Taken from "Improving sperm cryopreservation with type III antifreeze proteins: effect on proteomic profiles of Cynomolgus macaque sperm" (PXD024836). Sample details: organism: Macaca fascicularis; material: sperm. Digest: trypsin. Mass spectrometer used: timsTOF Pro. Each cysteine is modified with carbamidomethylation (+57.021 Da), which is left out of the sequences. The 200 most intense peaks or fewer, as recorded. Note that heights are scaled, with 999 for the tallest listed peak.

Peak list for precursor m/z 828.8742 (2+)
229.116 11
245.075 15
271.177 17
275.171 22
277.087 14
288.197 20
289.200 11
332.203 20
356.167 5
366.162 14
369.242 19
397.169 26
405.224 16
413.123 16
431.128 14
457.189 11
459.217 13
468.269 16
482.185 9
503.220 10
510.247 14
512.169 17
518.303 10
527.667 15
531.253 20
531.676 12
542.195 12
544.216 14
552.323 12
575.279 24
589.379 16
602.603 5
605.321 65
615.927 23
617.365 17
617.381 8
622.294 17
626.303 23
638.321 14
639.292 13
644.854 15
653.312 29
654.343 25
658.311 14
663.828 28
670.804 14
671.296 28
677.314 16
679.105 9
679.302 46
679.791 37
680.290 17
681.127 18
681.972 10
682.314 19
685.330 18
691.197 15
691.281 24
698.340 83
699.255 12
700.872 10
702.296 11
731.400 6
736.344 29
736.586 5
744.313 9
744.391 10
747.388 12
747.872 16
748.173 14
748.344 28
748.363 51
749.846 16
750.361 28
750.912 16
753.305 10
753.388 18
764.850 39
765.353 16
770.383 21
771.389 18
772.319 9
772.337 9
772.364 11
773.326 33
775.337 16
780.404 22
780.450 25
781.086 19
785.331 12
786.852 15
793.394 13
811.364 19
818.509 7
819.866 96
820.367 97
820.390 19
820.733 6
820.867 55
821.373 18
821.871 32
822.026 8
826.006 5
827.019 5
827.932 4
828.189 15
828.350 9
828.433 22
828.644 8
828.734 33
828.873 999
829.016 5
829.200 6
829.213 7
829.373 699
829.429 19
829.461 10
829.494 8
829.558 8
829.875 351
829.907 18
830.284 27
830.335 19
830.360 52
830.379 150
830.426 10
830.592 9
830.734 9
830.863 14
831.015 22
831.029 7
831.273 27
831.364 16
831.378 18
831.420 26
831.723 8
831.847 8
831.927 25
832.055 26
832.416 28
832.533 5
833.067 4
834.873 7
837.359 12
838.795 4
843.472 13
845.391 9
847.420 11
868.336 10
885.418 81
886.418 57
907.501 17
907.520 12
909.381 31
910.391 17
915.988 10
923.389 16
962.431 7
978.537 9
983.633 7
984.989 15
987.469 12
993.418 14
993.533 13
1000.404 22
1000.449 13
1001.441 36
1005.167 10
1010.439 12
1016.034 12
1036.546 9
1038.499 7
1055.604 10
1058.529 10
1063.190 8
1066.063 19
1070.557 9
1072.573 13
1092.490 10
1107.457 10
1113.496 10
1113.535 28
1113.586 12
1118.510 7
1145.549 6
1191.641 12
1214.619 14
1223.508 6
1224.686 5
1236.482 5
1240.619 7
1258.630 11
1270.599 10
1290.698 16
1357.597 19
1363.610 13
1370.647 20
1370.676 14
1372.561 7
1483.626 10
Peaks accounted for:
y2: 288.197
y5: 677.314
y6: 748.363
y7: 885.418
y8: 1000.449
y9: 1113.535
y11: 1357.597
y11(2+): 679.302
b5: 544.216
b7: 772.337
b8: 909.381
y2-NH3: 271.177
y4-NH3: 531.253
y11-NH3(2+): 670.804
b4-H2O: 397.169
b6-H2O: 639.292
b9-H2O: 962.431
parent-H2O(2+): 819.866
parent(2+): 828.873
parent-H2O(2+)+i: 820.367
parent-H2O(2+)+2i: 820.867
parent-H2O(2+)+3i: 821.373
y7+i: 886.418
b8+i: 910.391
Best hit: EGLDEIDHAEMELR
Estimated confidence: 80%
Lower-ranked matches: n/a
Observed mass: 1655.734 Da